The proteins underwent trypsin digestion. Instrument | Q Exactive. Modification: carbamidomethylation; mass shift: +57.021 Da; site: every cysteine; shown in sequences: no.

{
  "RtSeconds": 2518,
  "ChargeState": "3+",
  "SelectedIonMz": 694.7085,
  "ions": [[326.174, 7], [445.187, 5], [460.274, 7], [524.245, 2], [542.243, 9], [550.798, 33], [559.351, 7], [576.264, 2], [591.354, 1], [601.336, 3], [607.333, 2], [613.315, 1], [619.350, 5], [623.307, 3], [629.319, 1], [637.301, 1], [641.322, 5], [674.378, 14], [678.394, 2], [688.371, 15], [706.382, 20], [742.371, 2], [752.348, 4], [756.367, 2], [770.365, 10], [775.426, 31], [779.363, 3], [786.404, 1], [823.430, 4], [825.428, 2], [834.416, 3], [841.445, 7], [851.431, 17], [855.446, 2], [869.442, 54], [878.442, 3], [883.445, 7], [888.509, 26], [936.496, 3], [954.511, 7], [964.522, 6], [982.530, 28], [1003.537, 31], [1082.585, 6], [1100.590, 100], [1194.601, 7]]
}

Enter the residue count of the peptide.
It has 18 residues.

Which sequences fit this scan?
- KFETLSYLPDLTDVELAK | 99%

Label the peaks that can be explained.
{"460.274": "y4", "559.351": "y5", "674.378": "y6", "775.426": "y7", "888.509": "y8", "1003.537": "y9", "1100.590": "y10", "550.798": "y10++", "607.333": "y11++", "619.350": "b5", "706.382": "b6", "869.442": "b7", "982.530": "b8", "1194.601": "b10", "1082.585": "y10-H2O", "601.336": "b5-H2O", "688.371": "b6-H2O", "851.431": "b7-H2O", "964.522": "b8-H2O", "591.354": "a5", "841.445": "a7", "326.174": "internal LPD", "641.322": "internal PDLTDV"}